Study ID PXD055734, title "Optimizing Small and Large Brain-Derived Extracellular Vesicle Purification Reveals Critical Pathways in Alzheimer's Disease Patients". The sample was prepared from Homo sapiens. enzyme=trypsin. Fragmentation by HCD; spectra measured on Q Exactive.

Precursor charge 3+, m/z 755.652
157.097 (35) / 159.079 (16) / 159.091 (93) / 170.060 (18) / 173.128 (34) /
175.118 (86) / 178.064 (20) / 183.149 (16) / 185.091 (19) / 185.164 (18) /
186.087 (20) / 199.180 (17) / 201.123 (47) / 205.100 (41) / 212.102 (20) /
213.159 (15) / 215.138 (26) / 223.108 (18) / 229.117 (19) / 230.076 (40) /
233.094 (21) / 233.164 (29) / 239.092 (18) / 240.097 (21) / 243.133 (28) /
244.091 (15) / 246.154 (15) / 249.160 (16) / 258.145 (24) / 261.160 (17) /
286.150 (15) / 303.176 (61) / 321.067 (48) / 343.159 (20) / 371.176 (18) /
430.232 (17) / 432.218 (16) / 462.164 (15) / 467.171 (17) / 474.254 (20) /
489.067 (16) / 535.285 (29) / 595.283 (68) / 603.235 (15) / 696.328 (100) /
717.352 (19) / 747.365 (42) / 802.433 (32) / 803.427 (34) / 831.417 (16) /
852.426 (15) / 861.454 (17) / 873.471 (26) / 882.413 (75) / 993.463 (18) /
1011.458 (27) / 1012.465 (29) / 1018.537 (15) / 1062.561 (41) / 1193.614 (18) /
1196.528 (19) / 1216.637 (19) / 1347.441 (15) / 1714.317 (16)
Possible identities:
  TMNDLEDSYGQEWTYEQR (prob. 99%)
Modifications: none; Elemental formula: C96H137N25O37S; Bond coverage: 10 of 17; From protein: Sodium/potassium-transporting ATPase subunit alpha-2 (ATP1A2, P50993); Measured neutral mass: 2263.934 Da
Peak annotations: y1 +R 175.118; y2 +Q 303.176; y3 +E 432.218; y4 +Y 595.283; y5 +T 696.328; y6 +W 882.413; y7 +E 1011.458; y9 +GQ 1196.528; b2 +TM 233.094; b4 +ND 462.164; y2-NH3 286.150; a2 205.100; internal-NDL 343.159; imm(W) 159.091; y7 isotope 1012.465